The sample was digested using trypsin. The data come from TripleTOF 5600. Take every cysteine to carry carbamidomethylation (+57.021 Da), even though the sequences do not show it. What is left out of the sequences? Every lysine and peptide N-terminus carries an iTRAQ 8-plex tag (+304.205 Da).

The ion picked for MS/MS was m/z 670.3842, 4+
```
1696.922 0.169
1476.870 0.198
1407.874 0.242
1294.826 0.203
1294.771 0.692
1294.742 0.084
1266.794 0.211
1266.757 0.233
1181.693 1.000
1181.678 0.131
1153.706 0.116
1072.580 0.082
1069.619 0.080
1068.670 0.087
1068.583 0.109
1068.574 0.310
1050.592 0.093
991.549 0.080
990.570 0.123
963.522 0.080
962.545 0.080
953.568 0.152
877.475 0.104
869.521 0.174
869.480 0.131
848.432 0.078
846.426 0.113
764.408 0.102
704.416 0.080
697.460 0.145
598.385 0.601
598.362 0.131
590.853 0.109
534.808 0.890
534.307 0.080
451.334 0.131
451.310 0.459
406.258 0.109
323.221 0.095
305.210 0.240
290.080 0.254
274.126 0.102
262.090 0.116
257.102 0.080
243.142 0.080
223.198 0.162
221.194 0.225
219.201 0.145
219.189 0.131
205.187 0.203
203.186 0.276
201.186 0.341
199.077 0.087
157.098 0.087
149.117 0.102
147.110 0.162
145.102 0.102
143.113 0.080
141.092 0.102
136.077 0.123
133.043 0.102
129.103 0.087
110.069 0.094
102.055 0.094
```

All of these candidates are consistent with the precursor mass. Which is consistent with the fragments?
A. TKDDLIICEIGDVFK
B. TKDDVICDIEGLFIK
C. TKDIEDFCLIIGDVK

Candidate A: TKDDLIICEIGDVFK. Tally of matched b and y ions: 10 for A, 3 for B and 3 for C.

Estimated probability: 99%
Labelled peaks: 1181.693 b5, 534.808 b4++, 1294.771 b6, 598.385 y2, 451.310 y1, 1407.874 b7, 305.210 whole tag, 1696.922 b9, 697.460 y3, 406.258 b1, 133.043 immonium C(cam), 102.055 immonium E, 1050.592 b4-H2O, 991.549 b12++